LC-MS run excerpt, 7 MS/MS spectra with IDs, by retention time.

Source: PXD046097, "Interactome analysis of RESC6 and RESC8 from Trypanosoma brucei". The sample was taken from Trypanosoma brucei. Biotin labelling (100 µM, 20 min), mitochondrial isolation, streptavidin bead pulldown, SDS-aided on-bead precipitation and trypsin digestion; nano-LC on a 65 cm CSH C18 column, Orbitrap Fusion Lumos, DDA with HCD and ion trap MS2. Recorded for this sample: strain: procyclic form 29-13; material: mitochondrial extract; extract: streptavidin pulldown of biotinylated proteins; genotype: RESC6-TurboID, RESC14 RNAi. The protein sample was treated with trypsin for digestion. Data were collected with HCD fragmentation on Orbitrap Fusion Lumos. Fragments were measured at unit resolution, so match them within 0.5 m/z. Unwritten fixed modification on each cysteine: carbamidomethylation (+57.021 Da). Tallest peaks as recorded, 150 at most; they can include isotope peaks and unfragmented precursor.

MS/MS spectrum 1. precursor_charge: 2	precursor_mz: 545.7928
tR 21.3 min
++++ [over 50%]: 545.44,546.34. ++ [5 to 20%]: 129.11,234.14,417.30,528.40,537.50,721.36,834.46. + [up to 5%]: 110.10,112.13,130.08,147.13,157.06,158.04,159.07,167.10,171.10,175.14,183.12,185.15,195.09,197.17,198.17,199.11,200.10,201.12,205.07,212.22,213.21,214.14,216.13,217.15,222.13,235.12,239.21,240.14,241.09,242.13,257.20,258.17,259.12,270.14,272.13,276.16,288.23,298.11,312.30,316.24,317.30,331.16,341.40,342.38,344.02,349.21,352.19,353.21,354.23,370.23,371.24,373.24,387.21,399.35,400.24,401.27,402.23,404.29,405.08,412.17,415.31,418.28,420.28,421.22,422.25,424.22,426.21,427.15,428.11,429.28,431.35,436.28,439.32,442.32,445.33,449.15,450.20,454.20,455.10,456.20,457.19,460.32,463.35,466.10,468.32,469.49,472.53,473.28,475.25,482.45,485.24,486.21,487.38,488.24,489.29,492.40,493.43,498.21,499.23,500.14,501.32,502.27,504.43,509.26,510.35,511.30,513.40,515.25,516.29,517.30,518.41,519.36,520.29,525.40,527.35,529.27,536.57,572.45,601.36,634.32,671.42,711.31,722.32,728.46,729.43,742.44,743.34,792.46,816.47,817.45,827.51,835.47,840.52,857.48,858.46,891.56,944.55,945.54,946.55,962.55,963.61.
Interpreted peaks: y1-H2O (129.11), y1 (147.13), y2-H2O (216.13), y2 (234.14), b2-H2O (239.21), b2-NH3 (240.14), b2 (257.20), y3-H2O (331.16), a3 (342.38), y3 (349.21), b3-NH3 (353.21), b3 (370.23), y4 (420.28), y4 isotope (421.22), b4-H2O (439.32), y5-H2O (501.32), y5-H2O isotope (502.27), y5 (519.36), y5 isotope (520.29), y6 (634.32), b6 (671.42), y7 (721.36), y7 isotope (722.32), b7 (742.44), b7 isotope (743.34), y8-H2O (816.47), y8-NH3 (817.45), y8 (834.46), y8 isotope (835.47), b8 (857.48), b8 isotope (858.46), b9 (944.55), y9-NH3 (945.54), y9-NH3 isotope (946.55), y9 (962.55), y9 isotope (963.61)
Proposed sequence: KQLSDVADSK
Chance of being right: 0.99
Next best: none
Modified residues: none | Molecular formula: C45H79N13O18 | Matched intensity: 27%

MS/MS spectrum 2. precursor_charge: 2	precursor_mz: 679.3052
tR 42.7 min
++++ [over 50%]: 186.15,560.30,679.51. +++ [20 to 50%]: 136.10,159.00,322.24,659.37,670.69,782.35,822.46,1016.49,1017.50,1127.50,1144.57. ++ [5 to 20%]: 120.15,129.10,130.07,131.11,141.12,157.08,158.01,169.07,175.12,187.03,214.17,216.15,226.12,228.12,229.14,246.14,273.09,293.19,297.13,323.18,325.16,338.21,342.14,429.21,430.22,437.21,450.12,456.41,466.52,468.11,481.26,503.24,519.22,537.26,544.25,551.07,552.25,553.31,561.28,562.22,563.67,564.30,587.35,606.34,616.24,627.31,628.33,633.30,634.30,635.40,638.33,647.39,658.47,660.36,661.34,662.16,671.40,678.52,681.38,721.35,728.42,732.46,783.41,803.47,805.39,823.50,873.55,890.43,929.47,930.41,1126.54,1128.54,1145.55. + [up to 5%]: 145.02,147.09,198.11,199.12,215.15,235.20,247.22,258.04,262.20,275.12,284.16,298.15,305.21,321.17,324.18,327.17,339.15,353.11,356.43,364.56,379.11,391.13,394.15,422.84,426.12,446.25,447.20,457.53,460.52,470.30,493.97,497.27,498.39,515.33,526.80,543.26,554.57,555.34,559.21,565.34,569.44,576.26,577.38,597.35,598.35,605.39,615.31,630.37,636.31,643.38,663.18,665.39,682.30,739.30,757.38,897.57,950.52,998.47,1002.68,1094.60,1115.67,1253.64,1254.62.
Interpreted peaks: imm(F) (120.15), y1-H2O (157.08), y1 (175.12), a2 (186.15), b2 (214.17), y2-NH3 (305.21), y2 (322.24), b3-NH3 (325.16), b3 (342.14), b4 (429.21), y3 (437.21), y4 (552.25), y4 isotope (553.31), b5-NH3 (559.21), b5 (576.26), b6-H2O (659.37), parent-H2O++ (670.69), y5 (681.38), y5 isotope (682.30), y6 (782.35), y6 isotope (783.41), y7 (929.47), y7 isotope (930.41), y8-H2O (998.47), y8 (1016.49), y8 isotope (1017.50), y9-H2O (1126.54), y9-NH3 (1127.50), y9-NH3 isotope (1128.54), y9 (1144.57), y9 isotope (1145.55)
Proposed sequence: NVQSFTEDDFR
Chance of being right: 0.99
Next best: none
Modified residues: none | Molecular formula: C58H84N16O22 | Matched intensity: 36%

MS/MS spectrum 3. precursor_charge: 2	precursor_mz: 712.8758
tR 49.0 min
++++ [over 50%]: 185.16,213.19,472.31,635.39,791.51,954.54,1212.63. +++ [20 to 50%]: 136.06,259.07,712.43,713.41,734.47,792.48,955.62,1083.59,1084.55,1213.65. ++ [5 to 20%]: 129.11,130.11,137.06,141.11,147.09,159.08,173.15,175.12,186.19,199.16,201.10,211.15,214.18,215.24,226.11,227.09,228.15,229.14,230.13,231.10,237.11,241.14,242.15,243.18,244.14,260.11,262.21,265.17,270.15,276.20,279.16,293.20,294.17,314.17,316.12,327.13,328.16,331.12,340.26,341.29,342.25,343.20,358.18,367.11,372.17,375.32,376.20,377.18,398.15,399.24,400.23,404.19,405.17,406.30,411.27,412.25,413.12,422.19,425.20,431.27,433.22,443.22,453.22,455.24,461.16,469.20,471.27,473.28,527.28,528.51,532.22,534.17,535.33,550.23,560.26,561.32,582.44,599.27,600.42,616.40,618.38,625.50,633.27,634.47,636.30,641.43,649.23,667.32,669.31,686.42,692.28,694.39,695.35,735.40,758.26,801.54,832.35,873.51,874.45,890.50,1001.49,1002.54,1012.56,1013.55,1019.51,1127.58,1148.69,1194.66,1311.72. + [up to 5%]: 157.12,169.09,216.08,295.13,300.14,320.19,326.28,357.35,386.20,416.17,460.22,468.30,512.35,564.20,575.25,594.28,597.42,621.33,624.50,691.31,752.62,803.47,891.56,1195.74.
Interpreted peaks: imm(Y) (136.06), y1-H2O (157.12), y1 (175.12), a2 (185.16), b2 (213.19), a3 (314.17), b3 (342.25), y3-NH3 (358.18), y3 (375.32), a4 (443.22), b4-H2O (453.22), y4-NH3 (455.24), b4 (471.27), y4 (472.31), y4 isotope (473.28), b5-H2O (616.40), y5-NH3 (618.38), y5 (635.39), y5 isotope (636.30), b6 (691.31), y6 (734.47), y6 isotope (735.40), y7 (791.51), y7 isotope (792.48), y8 (954.54), y8 isotope (955.62), y9 (1083.59), y9 isotope (1084.55), y10-H2O (1194.66), y10-H2O isotope (1195.74), y10 (1212.63), y10 isotope (1213.65), y11 (1311.72)
Proposed sequence: LVEEYGVYPSLR
Chance of being right: 0.99
Next best: none
Modified residues: none | Molecular formula: C66H101N15O20 | Matched intensity: 51%

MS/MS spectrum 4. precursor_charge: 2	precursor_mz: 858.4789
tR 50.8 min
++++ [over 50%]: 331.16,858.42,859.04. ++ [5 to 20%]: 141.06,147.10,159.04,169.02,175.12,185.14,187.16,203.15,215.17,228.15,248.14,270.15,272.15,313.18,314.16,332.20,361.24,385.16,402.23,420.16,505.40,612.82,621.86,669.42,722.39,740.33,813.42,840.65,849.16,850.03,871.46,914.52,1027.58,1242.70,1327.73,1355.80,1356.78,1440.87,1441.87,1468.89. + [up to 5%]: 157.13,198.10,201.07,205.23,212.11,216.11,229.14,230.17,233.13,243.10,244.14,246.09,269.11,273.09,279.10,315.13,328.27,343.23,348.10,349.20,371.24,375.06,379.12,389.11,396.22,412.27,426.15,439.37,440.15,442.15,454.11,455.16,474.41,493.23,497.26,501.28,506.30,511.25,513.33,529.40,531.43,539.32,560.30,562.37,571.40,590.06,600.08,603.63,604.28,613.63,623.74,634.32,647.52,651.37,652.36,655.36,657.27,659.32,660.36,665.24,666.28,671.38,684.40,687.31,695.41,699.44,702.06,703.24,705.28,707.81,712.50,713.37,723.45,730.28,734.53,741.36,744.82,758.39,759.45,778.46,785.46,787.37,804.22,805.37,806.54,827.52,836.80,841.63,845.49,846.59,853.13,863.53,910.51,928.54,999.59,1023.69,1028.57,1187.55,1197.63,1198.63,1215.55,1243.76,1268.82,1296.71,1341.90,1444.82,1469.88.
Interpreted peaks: y1 (147.10), b2 (244.14), y2 (248.14), y3-H2O (343.23), y3 (361.24), y4 (474.41), b6 (699.44), b7 (813.42), b8 (914.52), b9 (1027.58), b9 isotope (1028.57), b11 (1242.70), b11 isotope (1243.76), a12 (1327.73), b12 (1355.80), b12 isotope (1356.78), a13 (1440.87), b13 (1468.89), b13 isotope (1469.88)
Proposed sequence: SRMPNINTINTLITK
Chance of being right: 0.99
Next best: none
Modified residues: none | Molecular formula: C73H130N22O23S | Matched intensity: 15%

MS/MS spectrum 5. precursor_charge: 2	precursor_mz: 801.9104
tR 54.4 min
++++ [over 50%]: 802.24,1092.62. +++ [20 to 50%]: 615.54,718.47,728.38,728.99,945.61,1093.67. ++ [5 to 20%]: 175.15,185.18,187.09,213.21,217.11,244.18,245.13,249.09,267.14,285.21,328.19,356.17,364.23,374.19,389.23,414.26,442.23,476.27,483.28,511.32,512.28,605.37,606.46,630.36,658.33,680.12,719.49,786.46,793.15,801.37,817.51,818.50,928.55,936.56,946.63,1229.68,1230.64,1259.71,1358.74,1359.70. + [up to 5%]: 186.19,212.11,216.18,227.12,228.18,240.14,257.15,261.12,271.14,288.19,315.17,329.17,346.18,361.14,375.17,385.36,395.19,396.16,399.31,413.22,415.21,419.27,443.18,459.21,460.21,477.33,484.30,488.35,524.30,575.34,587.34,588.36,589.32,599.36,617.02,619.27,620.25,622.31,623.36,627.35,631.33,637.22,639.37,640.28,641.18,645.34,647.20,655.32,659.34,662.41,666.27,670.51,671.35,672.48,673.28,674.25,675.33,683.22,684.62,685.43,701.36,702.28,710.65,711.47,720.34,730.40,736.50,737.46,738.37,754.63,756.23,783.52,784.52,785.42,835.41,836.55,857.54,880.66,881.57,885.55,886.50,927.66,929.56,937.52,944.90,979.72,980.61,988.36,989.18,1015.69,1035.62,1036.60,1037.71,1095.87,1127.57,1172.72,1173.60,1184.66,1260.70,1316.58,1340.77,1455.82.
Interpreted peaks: y1 (175.15), a2 (217.11), b2-H2O (227.12), b2 (245.13), y2 (288.19), a3 (346.18), b3-H2O (356.17), b3 (374.19), y3 (419.27), y4 (476.27), y4 isotope (477.33), a4 (483.28), b4 (511.32), b4 isotope (512.28), y5-H2O (587.34), y5-NH3 (588.36), y5 (605.37), y10++ (615.54), a5 (630.36), b5 (658.33), b5 isotope (659.34), y11++ (680.12), y6 (718.47), y6 isotope (719.49), y12++ (728.38), b6 (786.46), parent-H2O++ (793.15), y7 (817.51), y7 isotope (818.50), b7 (885.55), b7 isotope (886.50), y8-NH3 (928.55), y8-NH3 isotope (929.56), y8 (945.61), y8 isotope (946.63), y9 (1092.62), y9 isotope (1093.67), b9 (1127.57), b10 (1184.66), y10 (1229.68), y10 isotope (1230.64), y11-H2O (1340.77), y11 (1358.74), y11 isotope (1359.70), y12 (1455.82)
Proposed sequence: FPEHFQVIEGMIR
Chance of being right: 0.99
Next best: none
Modified residues: none | Molecular formula: C74H111N19O19S | Matched intensity: 50%

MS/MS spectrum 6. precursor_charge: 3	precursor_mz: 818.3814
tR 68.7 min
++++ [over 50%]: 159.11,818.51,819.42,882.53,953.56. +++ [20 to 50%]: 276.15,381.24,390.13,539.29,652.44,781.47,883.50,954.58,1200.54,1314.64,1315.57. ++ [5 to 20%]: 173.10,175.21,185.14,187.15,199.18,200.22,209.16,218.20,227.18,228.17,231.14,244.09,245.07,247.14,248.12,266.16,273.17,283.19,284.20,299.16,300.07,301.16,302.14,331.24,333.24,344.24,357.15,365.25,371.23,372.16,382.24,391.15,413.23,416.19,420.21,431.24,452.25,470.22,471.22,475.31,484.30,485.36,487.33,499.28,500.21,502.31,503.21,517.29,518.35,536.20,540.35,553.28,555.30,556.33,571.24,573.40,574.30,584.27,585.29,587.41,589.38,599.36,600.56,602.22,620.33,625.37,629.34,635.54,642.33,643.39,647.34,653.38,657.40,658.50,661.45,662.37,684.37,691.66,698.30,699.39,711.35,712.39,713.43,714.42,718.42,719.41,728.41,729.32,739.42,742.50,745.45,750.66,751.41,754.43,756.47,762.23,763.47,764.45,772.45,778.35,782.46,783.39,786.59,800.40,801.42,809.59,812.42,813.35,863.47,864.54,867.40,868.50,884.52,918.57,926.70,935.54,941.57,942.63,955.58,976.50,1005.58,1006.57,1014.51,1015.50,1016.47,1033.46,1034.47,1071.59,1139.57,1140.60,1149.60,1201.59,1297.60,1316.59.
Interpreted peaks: imm(W) (159.11), y2 (218.20), b2 (276.15), y3 (381.24), b3 (390.13), b3 isotope (391.15), y4 (452.25), b4 (503.21), y5 (539.29), y5 isotope (540.35), b5-H2O (584.27), b5-NH3 (585.29), b5 (602.22), y6 (652.44), y6 isotope (653.38), b6 (739.42), y7-H2O (763.47), y7 (781.47), y7 isotope (782.46), b13++ (786.59), b7 (867.40), b7 isotope (868.50), y8 (882.53), y8 isotope (883.50), y16++ (926.70), y9-H2O (935.54), y9 (953.56), y9 isotope (954.58), b8 (1014.51), b8 isotope (1015.50), b9 (1071.59), y10 (1139.57), y10 isotope (1140.60), b10 (1200.54), b10 isotope (1201.59), b11 (1314.64), b11 isotope (1315.57)
Proposed sequence: DCNIVHQFGENWATELSAYAK
Chance of being right: 0.99
Next best: none
Modified residues: only the fixed ones | Molecular formula: C108H157N29O35S | Matched intensity: 38%

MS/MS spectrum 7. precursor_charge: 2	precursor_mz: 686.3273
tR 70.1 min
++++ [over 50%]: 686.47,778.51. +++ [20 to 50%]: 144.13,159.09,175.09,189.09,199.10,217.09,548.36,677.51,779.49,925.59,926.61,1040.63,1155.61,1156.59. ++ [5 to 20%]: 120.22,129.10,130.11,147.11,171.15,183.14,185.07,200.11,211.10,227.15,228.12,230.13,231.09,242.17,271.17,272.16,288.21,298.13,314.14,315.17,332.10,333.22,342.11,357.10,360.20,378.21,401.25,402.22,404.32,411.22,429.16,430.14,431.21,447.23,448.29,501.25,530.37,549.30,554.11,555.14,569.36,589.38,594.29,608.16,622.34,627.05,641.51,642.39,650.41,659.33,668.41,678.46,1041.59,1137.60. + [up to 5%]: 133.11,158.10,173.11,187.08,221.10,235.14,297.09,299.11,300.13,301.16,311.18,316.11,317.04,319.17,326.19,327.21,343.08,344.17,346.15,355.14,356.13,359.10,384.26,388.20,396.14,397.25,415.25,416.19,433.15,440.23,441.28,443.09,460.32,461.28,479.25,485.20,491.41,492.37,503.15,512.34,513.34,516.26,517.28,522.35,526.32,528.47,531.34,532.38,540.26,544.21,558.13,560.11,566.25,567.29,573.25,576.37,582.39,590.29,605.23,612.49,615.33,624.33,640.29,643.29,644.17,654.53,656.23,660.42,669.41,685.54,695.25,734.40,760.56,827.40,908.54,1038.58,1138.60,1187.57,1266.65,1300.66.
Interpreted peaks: imm(F) (120.22), y1-NH3 (158.10), y1 (175.09), a2 (189.09), b2-H2O (199.10), b2 (217.09), y2-NH3 (271.17), y2 (288.21), b3-H2O (314.14), b3 (332.10), y3-NH3 (384.26), y3 (401.25), b4-H2O (429.16), b4 (447.23), y4-H2O (530.37), y4 (548.36), y4 isotope (549.30), a5 (566.25), b5 (594.29), b6 (695.25), y6-H2O (760.56), y6 (778.51), y6 isotope (779.49), y7-NH3 (908.54), y7 (925.59), y7 isotope (926.61), y8 (1040.63), y8 isotope (1041.59), y9-H2O (1137.60), y9 (1155.61), y9 isotope (1156.59)
Proposed sequence: DTDDFTEFLLR
Chance of being right: 0.99
Next best: none
Modified residues: none | Molecular formula: C61H90N14O22 | Matched intensity: 43%